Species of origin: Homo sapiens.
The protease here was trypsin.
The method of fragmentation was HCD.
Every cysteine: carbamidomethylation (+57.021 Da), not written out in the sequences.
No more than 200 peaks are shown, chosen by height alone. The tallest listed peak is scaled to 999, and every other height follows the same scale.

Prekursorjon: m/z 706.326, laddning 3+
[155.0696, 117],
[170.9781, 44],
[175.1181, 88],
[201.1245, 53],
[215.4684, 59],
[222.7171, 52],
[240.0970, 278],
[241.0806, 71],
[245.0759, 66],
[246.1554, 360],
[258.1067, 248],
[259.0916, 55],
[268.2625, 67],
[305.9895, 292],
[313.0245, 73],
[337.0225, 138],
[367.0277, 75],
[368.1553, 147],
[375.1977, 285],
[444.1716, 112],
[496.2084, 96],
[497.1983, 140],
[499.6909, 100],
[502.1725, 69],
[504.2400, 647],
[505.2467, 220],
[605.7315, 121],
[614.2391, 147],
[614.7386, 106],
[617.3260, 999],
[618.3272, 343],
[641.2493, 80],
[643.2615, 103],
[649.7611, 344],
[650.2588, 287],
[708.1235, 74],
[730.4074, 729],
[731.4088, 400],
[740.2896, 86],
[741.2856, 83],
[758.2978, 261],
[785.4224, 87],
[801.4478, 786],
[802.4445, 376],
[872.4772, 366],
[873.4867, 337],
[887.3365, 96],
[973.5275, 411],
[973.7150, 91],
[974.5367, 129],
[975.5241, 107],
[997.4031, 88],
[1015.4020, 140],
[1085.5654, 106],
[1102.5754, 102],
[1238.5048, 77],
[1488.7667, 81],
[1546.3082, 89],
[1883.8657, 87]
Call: QQQEEDEQETAALLEEAR [99%]
Mods: none
Formula: C85H137N25O38
Cleavages seen: 13 of 17
Organism: Homo sapiens
Neutral mass: 2115.956 Da
Marked peaks: [(175.12, "y1"), (240.10, "b2-NH3"), (241.08, "int. EE-H2O"), (245.08, "int. ED"), (246.16, "y2"), (258.11, "int. QE"), (259.09, "int. EE"), (368.16, "b3-NH3"), (375.20, "y3"), (496.21, "b4-H2O"), (497.20, "b4-NH3"), (504.24, "y4"), (505.25, "y4 13C"), (617.33, "y5"), (618.33, "y5 13C"), (643.26, "b5"), (730.41, "y6"), (731.41, "y6 13C"), (740.29, "b6-H2O"), (758.30, "b6"), (801.45, "y7"), (802.44, "y7 13C"), (872.48, "y8"), (873.49, "y8 13C"), (887.34, "b7"), (973.53, "y9"), (974.54, "y9 13C"), (1015.40, "b8"), (1085.57, "y10-NH3"), (1102.58, "y10")]